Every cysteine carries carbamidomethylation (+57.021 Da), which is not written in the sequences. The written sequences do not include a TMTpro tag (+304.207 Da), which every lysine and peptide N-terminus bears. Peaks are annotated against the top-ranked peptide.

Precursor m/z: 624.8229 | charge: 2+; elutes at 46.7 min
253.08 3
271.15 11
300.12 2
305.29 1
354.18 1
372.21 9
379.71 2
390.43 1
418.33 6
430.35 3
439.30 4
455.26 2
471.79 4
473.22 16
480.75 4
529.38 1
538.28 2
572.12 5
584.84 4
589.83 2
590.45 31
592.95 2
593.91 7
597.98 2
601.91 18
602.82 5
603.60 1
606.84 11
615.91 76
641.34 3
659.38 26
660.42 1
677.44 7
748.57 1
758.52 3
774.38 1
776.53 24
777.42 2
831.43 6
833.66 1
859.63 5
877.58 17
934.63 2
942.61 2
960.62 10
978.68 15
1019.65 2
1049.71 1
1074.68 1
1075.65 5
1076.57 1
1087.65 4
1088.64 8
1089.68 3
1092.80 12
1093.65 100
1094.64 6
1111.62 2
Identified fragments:
271.15,y2 +DH
372.21,y3 +T
473.22,y4 +T
659.38,y6 +SV
831.43,y8 +GD
418.33,b1 +L
590.45,b3 +GD
677.44,b4 +S
776.53,b5 +V
877.58,b6 +T
978.68,b7 +T
1093.65,b8 +D
253.08,y2-H2O
641.34,y6-H2O
758.52,b5-H2O
859.63,b6-H2O
960.62,b7-H2O
1075.65,b8-H2O
615.91,precursor-H2O(2+)
660.42,y6 M+1
777.42,b5 M+1
1076.57,b8-H2O M+1
1094.64,b8 M+1
Assignment: LGDSVTTDH (almost certain, 99%)
Modifications: only the fixed ones; Molecular formula: C46[13C]7H86N12[15N]2O20; Monoisotopic mass: 1247.6318 Da; Mass error: -0.5 ppm; Bond coverage: 7 of 8; Precursor neutral mass: 1247.631 Da; Peptide ends: one end was not made by the enzyme; Order not fixed by the main ion series: G2-D3

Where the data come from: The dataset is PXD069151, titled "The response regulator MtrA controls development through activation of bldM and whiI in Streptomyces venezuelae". The analysed material came from Streptomyces venezuelae. Conditions of this sample: strain: NRRL B-65442; material: mycelium from agar colonies; time: 5 days; mixed channels: wild type and mtrA deletion, each on MYM agar and R2YE agar; genome: NZ_CP018074.1. Peptides were produced with trypsin as the protease. Setup: Orbitrap Eclipse, CID. Fragment masses are of low resolution, good to about 0.5 m/z.